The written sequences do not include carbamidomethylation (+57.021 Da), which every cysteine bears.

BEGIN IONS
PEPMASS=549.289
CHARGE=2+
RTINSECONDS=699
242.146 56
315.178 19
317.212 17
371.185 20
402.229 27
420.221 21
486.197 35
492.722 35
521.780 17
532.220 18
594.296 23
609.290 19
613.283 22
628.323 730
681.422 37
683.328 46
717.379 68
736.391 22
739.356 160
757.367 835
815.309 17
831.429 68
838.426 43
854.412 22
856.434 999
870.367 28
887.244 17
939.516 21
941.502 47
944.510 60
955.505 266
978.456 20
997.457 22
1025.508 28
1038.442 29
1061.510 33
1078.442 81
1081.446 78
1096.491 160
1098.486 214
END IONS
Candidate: AAVVEPESAPK
Reliability: very strong, 99%
Modifications: none; Calculated mass: 1096.5764 Da; Intensity explained: 70%; Bonds covered: 6 of 10; Source protein: Membrane insertase YidC/Oxa/ALB C-terminal domain-containing protein (PDIGIT_LOCUS2629, A0A9W4U493); Location: 136-146; Organism: Periconia digitata; Neutral mass: 1096.563 Da; Stretches of unproven order: P6-E7, S8-A9, P10-K11
Fragment ions: b3 = 242.15; y4 = 402.23; y6 = 628.32; y7-H2O = 739.36; y7 = 757.37; y8-H2O = 838.43; b9 = 854.41; y8 = 856.43; y9 = 955.51

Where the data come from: The sample originates from Periconia digitata. Sample details: strain: Y3 (CNCM I-4278); material: mycelium. Digested with trypsin. Instrument used: timsTOF Pro.